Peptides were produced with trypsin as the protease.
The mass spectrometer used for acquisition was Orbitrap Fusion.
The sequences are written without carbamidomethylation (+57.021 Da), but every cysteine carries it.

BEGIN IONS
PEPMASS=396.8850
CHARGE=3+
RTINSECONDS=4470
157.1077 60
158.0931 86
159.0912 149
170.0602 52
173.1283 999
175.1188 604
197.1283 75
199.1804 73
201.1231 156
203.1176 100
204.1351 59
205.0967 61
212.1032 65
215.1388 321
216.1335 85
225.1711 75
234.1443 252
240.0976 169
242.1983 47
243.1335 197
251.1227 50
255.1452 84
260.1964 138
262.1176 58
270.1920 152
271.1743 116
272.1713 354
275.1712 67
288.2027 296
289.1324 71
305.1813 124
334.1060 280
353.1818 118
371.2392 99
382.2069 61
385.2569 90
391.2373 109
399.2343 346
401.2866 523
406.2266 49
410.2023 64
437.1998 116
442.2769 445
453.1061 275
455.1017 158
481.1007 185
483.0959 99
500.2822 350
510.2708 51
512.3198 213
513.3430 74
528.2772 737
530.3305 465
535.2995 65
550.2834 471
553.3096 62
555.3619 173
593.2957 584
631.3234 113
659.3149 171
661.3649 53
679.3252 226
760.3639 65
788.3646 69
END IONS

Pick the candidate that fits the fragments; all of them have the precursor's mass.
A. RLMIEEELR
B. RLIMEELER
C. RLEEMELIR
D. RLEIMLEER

C. b and y ion matches: 4 for A, 2 for B, 10 for C and 4 for D.

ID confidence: 99%
Interpreted peaks:
157.1077  y1-H2O
158.0931  y1-NH3
175.1188  y1
242.1983  a2
270.1920  b2
271.1743  y2-NH3
288.2027  y2
371.2392  a3
382.2069  b3-NH3
399.2343  b3
401.2866  y3
500.2822  a4
510.2708  b4-H2O
512.3198  y4-H2O
528.2772  b4
530.3305  y4
631.3234  a5
659.3149  b5
661.3649  y5
760.3639  a6
788.3646  b6